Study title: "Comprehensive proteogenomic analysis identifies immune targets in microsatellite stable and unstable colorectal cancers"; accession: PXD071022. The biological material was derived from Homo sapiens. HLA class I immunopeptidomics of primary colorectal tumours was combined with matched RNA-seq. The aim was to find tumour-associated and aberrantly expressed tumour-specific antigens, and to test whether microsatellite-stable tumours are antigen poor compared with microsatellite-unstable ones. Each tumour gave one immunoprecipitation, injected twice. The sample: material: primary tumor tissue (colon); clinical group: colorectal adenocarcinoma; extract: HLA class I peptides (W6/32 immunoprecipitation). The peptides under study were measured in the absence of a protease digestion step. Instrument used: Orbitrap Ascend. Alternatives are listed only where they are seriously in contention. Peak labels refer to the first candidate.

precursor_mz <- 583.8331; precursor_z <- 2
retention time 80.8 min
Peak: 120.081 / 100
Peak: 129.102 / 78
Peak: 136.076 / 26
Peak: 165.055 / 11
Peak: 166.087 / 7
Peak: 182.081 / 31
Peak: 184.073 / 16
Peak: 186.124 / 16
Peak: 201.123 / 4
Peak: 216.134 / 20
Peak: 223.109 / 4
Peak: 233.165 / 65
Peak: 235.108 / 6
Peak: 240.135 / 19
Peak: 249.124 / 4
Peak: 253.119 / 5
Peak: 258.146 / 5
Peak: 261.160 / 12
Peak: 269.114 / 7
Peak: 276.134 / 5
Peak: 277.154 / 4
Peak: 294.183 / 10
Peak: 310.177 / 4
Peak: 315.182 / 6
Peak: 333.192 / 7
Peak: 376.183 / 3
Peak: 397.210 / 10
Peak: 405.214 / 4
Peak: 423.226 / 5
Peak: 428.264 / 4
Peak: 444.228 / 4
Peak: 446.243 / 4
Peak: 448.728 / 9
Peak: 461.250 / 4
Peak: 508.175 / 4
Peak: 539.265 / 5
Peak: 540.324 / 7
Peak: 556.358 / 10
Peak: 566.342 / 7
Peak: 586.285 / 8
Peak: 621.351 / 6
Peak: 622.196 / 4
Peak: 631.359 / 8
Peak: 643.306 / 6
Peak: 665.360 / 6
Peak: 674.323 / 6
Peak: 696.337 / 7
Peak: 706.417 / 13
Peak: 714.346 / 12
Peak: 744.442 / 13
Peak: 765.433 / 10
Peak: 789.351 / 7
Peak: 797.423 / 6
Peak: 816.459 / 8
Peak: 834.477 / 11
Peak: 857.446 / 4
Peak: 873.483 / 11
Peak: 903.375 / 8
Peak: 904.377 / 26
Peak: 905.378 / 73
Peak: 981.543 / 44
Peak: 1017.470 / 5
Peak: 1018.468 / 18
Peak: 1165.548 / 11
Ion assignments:
  166.087 y1
  294.183 y2
  423.226 y3
  706.417 y6
  834.477 y7
  981.543 y8
  186.124 b2
  333.192 b3
  461.250 b4
  631.359 b6
  744.442 b7
  873.483 b8
  277.154 y2-NH3
  405.214 y3-H2O
  816.459 y7-H2O
  315.182 b3-H2O
  444.228 b4-NH3
  446.243 FQGL internal
  120.081 imm(F)
Likeliest peptide: GKFQGLIEKF
Confidence: very strong
Chemical formula: C56H87N13O14
Precursor error: +1.8 ppm
Backbone bonds with an ion: 7 of 9
Taxon: Homo sapiens
Measured neutral mass: 1165.652 Da
Order not fixed by the main ion series: G1-K2, G5-L6